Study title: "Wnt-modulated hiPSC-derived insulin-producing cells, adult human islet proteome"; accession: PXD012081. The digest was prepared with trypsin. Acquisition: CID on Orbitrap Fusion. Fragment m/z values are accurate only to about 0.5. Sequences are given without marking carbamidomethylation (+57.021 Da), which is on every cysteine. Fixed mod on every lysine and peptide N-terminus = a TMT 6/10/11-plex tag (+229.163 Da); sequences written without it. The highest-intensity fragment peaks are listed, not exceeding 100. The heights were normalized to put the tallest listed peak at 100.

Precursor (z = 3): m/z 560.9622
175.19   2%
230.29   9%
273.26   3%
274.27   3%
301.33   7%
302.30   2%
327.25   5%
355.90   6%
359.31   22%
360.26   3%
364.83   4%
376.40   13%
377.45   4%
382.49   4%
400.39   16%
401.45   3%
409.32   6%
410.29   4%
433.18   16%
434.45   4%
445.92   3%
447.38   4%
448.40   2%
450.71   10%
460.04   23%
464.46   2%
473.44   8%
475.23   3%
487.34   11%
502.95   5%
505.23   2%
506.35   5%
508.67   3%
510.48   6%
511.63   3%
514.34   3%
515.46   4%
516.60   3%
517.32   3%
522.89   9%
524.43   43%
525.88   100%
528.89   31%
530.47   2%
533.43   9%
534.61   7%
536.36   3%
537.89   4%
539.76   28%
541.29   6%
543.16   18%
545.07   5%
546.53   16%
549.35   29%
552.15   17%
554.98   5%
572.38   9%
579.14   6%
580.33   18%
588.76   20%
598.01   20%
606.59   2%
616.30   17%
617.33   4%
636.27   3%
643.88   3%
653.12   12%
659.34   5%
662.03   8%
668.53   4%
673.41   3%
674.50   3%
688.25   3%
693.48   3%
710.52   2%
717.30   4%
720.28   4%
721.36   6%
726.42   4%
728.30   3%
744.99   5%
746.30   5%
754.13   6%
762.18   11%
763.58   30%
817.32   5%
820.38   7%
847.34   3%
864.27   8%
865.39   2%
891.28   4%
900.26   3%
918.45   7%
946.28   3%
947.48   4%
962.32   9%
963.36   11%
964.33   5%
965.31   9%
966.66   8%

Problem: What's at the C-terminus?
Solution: R, arginine.

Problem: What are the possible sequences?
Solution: SGVVSSATFEQPSR
Estimated confidence: high

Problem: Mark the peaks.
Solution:
175.19: y(1)
359.31: y(3)
487.34: y(4)
616.30: y(5)
763.58: y(6)
433.18: y(7)^2+
473.44: b(3)
572.38: b(4)
460.04: b(8)^2+
533.43: b(9)^2+
598.01: b(10)^2+
662.03: b(11)^2+
546.53: y(10)-H2O^2+
400.39: b(7)-H2O^2+
524.43: b(9)-H2O^2+
653.12: b(11)-H2O^2+
360.26: y(3) M+1
617.33: y(5) M+1

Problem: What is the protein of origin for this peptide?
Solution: CDP-diacylglycerol--glycerol-3-phosphate 3-phosphatidyltransferase, mitochondrial (PGS1, Q32NB8), residues 526 to 539.

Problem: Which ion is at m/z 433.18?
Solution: m/z 433.18 is assigned as y(7)^2+, that is, the last 7 residues (TFEQPSR), charge 2+.